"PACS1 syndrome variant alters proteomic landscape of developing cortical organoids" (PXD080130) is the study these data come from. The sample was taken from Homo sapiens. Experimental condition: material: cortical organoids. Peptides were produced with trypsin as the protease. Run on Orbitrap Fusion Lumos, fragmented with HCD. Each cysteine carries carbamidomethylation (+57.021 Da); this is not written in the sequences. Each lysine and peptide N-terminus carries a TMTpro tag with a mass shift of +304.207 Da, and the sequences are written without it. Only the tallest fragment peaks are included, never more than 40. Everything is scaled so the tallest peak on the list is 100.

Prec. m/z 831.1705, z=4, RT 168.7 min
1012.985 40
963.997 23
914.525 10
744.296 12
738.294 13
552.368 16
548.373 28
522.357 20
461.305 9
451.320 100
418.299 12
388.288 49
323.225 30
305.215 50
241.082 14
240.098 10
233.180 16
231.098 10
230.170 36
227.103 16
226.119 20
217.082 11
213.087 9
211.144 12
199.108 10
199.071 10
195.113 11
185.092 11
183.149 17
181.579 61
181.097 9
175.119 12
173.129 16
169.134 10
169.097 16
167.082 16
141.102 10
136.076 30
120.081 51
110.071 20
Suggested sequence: IADLQS(+79.97)PLFRGPDDDPAALFEM(+15.99)AK [0.60] or other [0.40]
Precursor neutral mass: 3320.653 Da
Labelled peaks: 120.081 F immonium, 305.215 cleaved tag, 418.299 b1, 451.320 y1, 522.357 y2, 914.525 b6-H3PO4, 963.997 b15-H3PO4++, 1012.985 b15++